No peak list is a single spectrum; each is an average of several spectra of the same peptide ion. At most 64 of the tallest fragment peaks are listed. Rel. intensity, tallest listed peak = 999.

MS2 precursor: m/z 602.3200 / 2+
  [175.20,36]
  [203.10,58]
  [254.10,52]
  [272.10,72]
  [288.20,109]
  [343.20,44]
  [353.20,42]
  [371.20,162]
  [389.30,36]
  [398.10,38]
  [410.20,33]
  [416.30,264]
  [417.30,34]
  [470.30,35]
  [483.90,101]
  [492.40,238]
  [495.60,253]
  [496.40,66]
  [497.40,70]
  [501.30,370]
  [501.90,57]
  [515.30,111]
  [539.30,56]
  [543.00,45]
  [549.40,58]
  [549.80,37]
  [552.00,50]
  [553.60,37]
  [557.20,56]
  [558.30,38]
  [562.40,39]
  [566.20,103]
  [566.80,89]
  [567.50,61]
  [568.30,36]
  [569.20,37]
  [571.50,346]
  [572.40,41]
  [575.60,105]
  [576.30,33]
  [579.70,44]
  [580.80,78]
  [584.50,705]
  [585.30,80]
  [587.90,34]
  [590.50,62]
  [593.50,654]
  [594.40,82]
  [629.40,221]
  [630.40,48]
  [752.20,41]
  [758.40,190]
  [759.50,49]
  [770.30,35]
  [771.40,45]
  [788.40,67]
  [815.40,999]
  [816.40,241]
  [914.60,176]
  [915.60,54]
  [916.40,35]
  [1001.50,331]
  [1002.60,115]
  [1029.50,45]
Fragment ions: b(2) 203.10; b(3)-H2O 272.10; y(2) 288.20; b(4)-H2O 371.20; b(4) 389.30; y(3) 416.30; y(3) iso1 417.30; y(9)-H2O++ 492.40; y(4)-H2O 497.40; y(9)++ 501.30; y(4) 515.30; b(6)-H2O 557.20; precursor-H2O++ 593.50; y(5) 629.40; y(5) iso1 630.40; y(6) 758.40; y(6) iso1 759.50; b(8)-H2O 770.30; b(8)-NH3 771.40; b(8) 788.40; y(7) 815.40; y(7) iso1 816.40; y(8) 914.60; y(8) iso1 915.60; b(9) 916.40; y(9) 1001.50; y(9) iso1 1002.60; b(10) 1029.50
Best hit: TTSVGENVQLR - 99%
PTMs: none; Elemental formula: C49H86N16O19; Monoisotopic mass: 1202.6255 Da; Bond coverage: 9 of 10; Residues whose order the peaks leave open: none

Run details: The biological material was derived from Schizosaccharomyces pombe. The fragments were produced by CID. Fragment masses are of low resolution, good to about 0.5 m/z.